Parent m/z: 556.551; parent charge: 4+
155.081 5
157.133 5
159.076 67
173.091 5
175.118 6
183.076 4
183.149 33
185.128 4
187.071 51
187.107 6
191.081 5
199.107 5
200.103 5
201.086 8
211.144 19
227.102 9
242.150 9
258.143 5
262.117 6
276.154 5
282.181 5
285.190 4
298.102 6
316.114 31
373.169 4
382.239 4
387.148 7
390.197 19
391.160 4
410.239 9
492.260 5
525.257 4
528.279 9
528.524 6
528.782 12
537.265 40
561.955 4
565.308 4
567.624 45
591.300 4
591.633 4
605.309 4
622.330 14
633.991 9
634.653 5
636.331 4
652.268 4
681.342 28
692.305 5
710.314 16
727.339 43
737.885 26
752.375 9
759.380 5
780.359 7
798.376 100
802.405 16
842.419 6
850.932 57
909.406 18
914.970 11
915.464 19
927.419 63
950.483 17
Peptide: IPLAGAPEIGNRFQHGYNLR [firm]
Calculated mass: 2222.1709 Da
Assignments: 850.932 -> y14²⁺; 567.624 -> y14³⁺; 183.149 -> a2; 681.342 -> y11²⁺; 737.885 -> y12²⁺; 915.464 -> y16²⁺ M+1; 211.144 -> b2; 950.483 -> y17²⁺; 802.405 -> y13²⁺; 622.330 -> y5; 914.970 -> y16²⁺; 410.239 -> int(PLAGA); 242.150 -> int(LAG); 528.279 -> y19⁴⁺; 633.991 -> y17³⁺; 842.419 -> y14-NH3²⁺; 175.118 -> y1; 492.260 -> y12³⁺; 759.380 -> y6; 282.181 -> int(PLA); 200.103 -> int(AGA); 591.633 -> y15³⁺ M+1; 605.309 -> y5-NH3; 591.300 -> y15³⁺; 565.308 -> y4

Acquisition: The protease used was trypsin. Instrument = Orbitrap Fusion; fragmentation = HCD.